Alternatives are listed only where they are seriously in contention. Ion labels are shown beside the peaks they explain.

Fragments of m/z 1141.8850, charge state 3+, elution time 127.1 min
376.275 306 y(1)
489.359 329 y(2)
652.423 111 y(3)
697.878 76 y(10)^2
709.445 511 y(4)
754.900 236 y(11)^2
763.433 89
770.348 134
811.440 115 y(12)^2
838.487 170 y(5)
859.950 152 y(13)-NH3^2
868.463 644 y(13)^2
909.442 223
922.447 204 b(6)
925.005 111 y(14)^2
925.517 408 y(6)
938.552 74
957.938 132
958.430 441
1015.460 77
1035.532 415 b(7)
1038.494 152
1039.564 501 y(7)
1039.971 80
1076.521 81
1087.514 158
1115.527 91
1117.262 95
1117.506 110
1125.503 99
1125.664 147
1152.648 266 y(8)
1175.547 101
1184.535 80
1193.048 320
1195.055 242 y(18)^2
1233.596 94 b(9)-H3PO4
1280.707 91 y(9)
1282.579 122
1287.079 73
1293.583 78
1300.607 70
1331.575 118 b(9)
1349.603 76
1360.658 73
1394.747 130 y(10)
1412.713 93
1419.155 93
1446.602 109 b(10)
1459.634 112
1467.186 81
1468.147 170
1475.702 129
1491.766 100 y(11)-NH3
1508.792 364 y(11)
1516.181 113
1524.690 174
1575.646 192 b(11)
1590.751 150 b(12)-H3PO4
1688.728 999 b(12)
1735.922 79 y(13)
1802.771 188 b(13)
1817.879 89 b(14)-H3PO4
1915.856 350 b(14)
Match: [TMT6plex]-VDSNNYIS[Phospho]EDEININNQLNSEGYLK[TMT6plex] - very high, 99%
PTMs: a TMT 6/10/11-plex tag on the N-terminus, phosphorylation on S8 and a TMT 6/10/11-plex tag on K25
Elemental formula: C138[13C]8H230N35[15N]2O55P
Theoretical neutral mass: 3422.6285 Da
Precursor error: +1.4 ppm
Explained intensity: 65%
Bond coverage: 18 of 24

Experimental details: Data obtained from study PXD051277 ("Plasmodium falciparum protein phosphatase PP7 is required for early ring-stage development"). The sample is from Plasmodium falciparum 3D7. The sample: strain: 3D7 DiCre PP7-HA:loxP; material: schizonts (saponin-lysed parasite pellet); medium: RPMI 1640 with Albumax II in human erythrocytes; extract: SMOAC phosphopeptide enrichment, basic reversed-phase fractionation; tmt channels: vehicle (DMSO) vs rapamycin-induced PP7 disruption, 5 each; fraction: fraction 4. The proteins were cleaved with trypsin. Precursors were fragmented using CID; instrument: Orbitrap Eclipse.